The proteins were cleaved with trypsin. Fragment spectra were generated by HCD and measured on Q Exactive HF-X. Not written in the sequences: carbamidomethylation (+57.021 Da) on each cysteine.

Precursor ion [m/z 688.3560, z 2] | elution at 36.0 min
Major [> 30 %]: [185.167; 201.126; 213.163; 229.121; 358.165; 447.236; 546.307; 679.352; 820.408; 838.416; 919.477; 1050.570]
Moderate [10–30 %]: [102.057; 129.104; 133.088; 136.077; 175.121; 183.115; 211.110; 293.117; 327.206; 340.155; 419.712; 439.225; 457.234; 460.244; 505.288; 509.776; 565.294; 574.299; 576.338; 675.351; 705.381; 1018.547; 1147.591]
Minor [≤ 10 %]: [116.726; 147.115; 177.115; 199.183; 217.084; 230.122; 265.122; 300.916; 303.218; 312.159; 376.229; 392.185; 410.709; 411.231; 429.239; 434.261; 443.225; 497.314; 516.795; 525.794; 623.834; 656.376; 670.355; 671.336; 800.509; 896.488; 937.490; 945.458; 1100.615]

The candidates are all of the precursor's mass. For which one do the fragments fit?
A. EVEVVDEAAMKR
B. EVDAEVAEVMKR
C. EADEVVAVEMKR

Choose A, EVEVVDEAAMKR.

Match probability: 99%
Peaks accounted for: 102.057 is a1 | 175.121 is y1 | 201.126 is a2 | 211.110 is b2-H2O | 229.121 is b2 | 303.218 is y2 | 340.155 is b3-H2O | 358.165 is b3 | 410.709 is y7++ | 429.239 is a4 | 434.261 is y3 | 439.225 is b4-H2O | 457.234 is b4 | 460.244 is y8++ | 509.776 is y9++ | 565.294 is y10-H2O++ | 574.299 is y10++ | 576.338 is y5 | 623.834 is y11++ | 671.336 is b6 | 679.352 is p-H2O++ | 705.381 is y6 | 820.408 is y7 | 919.477 is y8 | 1018.547 is y9 | 1147.591 is y10